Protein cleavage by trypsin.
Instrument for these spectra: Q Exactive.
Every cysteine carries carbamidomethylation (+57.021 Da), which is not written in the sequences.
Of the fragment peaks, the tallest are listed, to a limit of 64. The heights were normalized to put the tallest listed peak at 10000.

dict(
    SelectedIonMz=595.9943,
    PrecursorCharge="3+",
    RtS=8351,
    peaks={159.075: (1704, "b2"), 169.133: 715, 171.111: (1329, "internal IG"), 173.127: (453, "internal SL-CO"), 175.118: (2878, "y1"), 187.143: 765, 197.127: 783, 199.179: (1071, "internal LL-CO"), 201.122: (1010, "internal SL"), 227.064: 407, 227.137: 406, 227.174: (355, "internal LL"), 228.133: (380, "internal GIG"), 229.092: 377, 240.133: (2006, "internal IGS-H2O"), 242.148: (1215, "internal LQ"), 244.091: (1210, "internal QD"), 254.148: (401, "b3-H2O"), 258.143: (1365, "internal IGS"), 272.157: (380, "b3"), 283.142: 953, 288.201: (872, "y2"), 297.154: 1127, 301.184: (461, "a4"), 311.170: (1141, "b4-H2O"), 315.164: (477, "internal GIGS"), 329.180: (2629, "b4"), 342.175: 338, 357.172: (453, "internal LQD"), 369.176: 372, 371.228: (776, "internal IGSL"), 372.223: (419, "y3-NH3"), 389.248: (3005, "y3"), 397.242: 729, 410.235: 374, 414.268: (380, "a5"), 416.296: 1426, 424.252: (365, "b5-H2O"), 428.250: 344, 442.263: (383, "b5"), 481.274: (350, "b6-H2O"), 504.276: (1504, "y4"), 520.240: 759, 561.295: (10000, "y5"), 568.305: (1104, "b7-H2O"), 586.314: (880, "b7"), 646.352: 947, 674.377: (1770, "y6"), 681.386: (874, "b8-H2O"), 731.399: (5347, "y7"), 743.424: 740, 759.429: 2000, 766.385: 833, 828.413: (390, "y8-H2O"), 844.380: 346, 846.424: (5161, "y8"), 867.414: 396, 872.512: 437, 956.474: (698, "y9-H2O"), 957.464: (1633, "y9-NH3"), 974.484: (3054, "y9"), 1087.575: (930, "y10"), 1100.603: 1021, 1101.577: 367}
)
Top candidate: SAIGIGSLLQDGLGDTIR (0.99)
Mods: none
Monoisotopic mass: 1784.9632 Da
Matched intensity: 78%
Neutral mass: 1784.961 Da